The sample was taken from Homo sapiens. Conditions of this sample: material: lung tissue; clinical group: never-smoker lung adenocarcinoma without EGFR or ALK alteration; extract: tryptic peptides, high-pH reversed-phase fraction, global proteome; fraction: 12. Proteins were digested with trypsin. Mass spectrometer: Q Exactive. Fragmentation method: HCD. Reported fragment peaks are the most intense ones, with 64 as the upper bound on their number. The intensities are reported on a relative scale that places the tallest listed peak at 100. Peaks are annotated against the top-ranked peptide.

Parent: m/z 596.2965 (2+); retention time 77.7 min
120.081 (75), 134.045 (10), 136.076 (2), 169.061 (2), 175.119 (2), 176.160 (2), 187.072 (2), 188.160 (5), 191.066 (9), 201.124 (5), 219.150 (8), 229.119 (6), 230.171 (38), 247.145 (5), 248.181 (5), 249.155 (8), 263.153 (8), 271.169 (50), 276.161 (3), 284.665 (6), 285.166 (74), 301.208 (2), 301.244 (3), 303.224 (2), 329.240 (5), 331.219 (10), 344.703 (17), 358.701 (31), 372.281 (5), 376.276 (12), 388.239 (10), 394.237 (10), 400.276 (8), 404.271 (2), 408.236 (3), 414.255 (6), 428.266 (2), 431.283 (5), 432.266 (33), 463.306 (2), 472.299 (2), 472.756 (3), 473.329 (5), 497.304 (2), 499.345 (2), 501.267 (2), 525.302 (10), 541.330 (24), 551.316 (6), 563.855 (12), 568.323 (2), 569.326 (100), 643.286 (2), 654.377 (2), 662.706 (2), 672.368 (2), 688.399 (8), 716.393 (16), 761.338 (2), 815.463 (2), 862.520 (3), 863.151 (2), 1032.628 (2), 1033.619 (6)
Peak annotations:
| m/z | ion |
|---|---|
| 569.326 | b3 |
| 120.081 | imm. F |
| 230.171 | tag ion |
| 432.266 | b2 |
| 358.701 | b4++ |
| 541.330 | a3 |
| 716.393 | b4 |
| 134.045 | y1 |
| 331.219 | b1 |
| 191.066 | y2 |
| 688.399 | a4 |
| 219.150 | FV-CO internal |
| 414.255 | b2-H2O |
| 229.119 | VE internal |
| 551.316 | b3-H2O |
| 201.124 | VE-CO internal |
| 247.145 | FV internal |
| 472.756 | b6++ |
| 408.236 | b5++ |
| 404.271 | a2 |
| 815.463 | b5 |
| 187.072 | EG internal |
| 169.061 | EG-H2O internal |
| 303.224 | a1 |
| 501.267 | b7++ |
Peptide matches:
- [TMT6plex]-TTHFVEGGD 99%
Mods: a TMT 6/10/11-plex tag on the N-terminus
Formula: C49[13C]4H79N12[15N]O18
Theoretical neutral mass: 1190.5771 Da
Precursor mass error: +1.2 ppm
Matched intensity: 58%
Cleavages seen: 8 of 8
Peptide ends: one end was not made by the enzyme
Stretches of unproven order: none